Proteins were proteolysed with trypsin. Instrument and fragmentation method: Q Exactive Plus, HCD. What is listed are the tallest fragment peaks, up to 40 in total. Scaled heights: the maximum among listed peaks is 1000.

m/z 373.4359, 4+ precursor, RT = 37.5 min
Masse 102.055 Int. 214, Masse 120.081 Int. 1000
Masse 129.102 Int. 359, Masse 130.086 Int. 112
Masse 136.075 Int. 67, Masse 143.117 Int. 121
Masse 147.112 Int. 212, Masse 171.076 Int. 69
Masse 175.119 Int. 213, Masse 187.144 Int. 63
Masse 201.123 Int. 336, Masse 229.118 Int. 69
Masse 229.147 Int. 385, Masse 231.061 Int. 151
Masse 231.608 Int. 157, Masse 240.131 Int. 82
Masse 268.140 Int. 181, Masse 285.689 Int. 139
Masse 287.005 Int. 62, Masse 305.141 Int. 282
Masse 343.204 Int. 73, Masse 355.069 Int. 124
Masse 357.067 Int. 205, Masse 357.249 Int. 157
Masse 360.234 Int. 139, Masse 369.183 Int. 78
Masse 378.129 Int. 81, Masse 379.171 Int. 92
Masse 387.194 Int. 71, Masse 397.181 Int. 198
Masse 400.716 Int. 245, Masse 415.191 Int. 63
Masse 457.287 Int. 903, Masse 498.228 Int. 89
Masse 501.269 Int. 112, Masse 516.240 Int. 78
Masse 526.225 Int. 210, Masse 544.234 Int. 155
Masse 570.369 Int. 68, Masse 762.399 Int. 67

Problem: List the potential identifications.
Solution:
  EREEFDDLPGKR [99%]

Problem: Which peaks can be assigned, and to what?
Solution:
- 120.081: imm. F
- 457.287: y4+
- 229.147: y4++
- 201.123: internal-DL-CO
- 400.716: y7++
- 102.055: a1+
- 175.119: y1+
- 526.225: b4-H2O+
- 397.181: b3-H2O+
- 268.140: b2-H2O+
- 544.234: b4+
- 231.061: internal-DD
- 360.234: y3+
- 285.689: y5++
- 378.129: internal-FDD
- 369.183: parent-NH3++++
- 516.240: a4+
- 343.204: y6++
- 387.194: a3+
- 229.118: internal-DL
- 570.369: y5+
- 415.191: b3+

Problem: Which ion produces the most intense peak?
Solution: The m/z 120.081 peak is imm. F, meaning the immonium ion of phenylalanine.

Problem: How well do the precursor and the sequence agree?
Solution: Against the calculated m/z of 373.4363, the error is -1.1 ppm.